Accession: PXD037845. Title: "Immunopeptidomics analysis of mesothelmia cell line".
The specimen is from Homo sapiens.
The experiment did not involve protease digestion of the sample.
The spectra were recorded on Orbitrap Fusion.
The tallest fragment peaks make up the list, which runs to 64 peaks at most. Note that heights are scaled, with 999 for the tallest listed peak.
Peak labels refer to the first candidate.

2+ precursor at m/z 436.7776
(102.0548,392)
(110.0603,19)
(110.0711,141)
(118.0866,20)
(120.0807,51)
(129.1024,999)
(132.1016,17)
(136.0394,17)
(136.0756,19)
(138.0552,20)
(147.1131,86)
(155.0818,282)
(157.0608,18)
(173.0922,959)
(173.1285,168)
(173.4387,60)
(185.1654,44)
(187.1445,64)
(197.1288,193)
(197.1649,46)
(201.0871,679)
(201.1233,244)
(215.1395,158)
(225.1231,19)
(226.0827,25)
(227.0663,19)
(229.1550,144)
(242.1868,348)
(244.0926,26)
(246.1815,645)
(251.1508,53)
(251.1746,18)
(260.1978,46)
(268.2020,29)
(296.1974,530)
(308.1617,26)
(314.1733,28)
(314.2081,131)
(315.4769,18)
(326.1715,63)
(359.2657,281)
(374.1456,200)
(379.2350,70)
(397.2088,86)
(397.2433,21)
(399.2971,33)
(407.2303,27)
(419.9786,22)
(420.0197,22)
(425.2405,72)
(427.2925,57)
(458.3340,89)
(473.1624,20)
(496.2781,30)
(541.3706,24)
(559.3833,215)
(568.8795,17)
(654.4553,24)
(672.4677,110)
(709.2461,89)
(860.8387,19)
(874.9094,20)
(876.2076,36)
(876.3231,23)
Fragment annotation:
y1 +V: 118.0866
y2 +K: 246.1815
y3 +I: 359.2657
y4 +V: 458.3340
y5 +T: 559.3833
y6 +L: 672.4677
b2 +AE: 201.0871
b3 +L: 314.1733
y2-NH3: 229.1550
y5-H2O: 541.3706
y6-H2O: 654.4553
b4-H2O: 397.2088
b5-H2O: 496.2781
a2: 173.0922
LTV-H2O internal: 296.1974
LTV internal: 314.2081
LTVI internal: 427.2925
imm E: 102.0548
Peptide matches:
- AELTVIKV, probability 0.99
Elemental formula: C40H73N9O12 | Source protein: Mitotic checkpoint serine/threonine-protein kinase BUB1 beta (BUB1B, O60566) | Protein positions: 789-796 | Species: Homo sapiens